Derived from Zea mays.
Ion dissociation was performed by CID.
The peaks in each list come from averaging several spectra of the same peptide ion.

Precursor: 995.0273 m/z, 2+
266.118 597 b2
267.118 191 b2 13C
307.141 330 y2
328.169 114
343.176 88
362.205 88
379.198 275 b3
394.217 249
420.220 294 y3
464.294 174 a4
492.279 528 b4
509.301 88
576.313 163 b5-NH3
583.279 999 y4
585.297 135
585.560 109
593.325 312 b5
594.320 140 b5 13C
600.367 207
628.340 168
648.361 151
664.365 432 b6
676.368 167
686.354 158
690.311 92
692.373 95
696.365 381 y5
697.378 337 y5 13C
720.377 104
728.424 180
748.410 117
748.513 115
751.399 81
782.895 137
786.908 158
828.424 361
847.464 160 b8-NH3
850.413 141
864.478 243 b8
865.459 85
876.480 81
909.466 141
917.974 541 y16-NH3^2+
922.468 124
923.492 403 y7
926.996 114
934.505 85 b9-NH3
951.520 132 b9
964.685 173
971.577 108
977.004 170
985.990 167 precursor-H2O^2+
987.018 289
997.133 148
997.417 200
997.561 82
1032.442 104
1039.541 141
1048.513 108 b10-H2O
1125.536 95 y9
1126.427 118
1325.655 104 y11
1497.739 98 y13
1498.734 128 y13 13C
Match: HQLITATVSDGK[+42.0106]LYIC[+57.0215]K
Match confidence: 0.99
Chemical formula: C88H145N23O27S
Intensity explained: 58%
Cleavages seen: 12 of 16
Stretches of unproven order: H1-Q2, T7-V8, G11-K12, C16-K17